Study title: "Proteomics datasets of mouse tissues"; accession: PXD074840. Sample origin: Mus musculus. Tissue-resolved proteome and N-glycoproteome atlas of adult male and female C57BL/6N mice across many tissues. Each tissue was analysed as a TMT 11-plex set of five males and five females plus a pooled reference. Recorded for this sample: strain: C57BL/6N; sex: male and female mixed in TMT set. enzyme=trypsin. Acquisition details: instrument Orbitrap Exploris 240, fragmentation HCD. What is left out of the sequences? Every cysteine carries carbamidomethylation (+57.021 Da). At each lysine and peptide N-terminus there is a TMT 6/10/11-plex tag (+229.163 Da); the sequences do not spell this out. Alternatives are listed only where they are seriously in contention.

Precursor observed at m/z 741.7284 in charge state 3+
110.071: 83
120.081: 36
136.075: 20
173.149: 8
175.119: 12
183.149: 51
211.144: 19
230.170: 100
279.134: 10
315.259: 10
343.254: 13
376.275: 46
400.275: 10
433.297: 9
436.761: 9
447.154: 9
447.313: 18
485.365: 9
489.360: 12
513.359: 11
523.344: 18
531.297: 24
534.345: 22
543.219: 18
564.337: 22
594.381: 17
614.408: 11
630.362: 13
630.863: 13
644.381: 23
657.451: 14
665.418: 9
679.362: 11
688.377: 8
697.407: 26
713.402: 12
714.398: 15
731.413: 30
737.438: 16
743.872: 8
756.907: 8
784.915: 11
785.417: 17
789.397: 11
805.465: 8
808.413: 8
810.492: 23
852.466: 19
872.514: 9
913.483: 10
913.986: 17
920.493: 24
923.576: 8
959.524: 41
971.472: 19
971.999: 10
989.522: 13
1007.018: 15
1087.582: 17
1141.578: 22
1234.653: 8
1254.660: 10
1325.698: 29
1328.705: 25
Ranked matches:
1. TAELSLDQFHDKTPY (confidence 0.99)
Modifications: only the fixed ones
Formula: C95[13C]8H157N21[15N]2O31
Monoisotopic mass: 2222.1625 Da
Precursor mass error: +0.4 ppm
Share of listed intensity explained: 40%
Bond coverage: 9 of 14
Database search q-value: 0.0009
From protein: Calnexin (Canx, P35564)
Location: 172-186
Protein's organism: Mus musculus
Observed mass: 2222.163 Da
Peptide ends: one end was not made by the enzyme
Ion assignments: {"y2+": 279.134, "y4+": 737.438, "y5+": 852.466, "y6+": 989.522, "b3+": 531.297, "b4+": 644.381, "b5+": 731.413, "b7+": 959.524, "b8+": 1087.582, "b9+": 1234.653, "b11++": 743.872, "b5-H2O+": 713.402, "b12-NH3++": 913.986, "Imm-H": 110.071, "Imm-F": 120.081, "Imm-Y": 136.075, "tag ion": 230.170}